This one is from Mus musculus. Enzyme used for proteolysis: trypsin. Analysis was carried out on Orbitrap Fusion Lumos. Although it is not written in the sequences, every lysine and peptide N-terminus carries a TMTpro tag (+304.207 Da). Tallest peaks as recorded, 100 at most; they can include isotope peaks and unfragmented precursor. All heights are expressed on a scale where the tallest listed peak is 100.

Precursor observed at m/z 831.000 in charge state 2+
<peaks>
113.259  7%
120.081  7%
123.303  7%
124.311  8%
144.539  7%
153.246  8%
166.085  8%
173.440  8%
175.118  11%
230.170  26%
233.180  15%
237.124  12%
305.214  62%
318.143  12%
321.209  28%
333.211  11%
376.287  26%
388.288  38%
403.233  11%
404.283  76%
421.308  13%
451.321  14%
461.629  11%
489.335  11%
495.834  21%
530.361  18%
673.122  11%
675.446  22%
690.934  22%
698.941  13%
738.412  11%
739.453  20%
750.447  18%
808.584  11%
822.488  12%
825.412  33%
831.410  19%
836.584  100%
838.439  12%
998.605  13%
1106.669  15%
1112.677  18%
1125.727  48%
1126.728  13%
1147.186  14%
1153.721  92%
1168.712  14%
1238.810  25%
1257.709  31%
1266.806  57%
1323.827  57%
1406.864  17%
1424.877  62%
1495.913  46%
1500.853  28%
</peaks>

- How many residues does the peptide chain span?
  10 residues.

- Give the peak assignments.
  836.58 -> b2, 1153.72 -> b5, 404.28 -> b1, 305.21 -> tag ion, 1424.88 -> b8, 1323.83 -> b7, 1266.81 -> b6, 1125.73 -> a5, 1495.91 -> b9, 825.41 -> y8, 1257.71 -> y9, 376.29 -> a1, 1238.81 -> a6, 739.45 -> b9-H2O²⁺, 530.36 -> internal-KP, 750.45 -> internal-KPGY, 1406.86 -> b8-H2O, 1126.73 -> a5+i, 318.14 -> internal-PGY, 237.12 -> y2, 822.49 -> prec-NH3²⁺, 808.58 -> a2, 166.09 -> y1, 120.08 -> Imm-F

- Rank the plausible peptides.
  VKPGYLGTAF, high

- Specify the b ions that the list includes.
  b1, b2, b5, b6, b7, b8 and b9.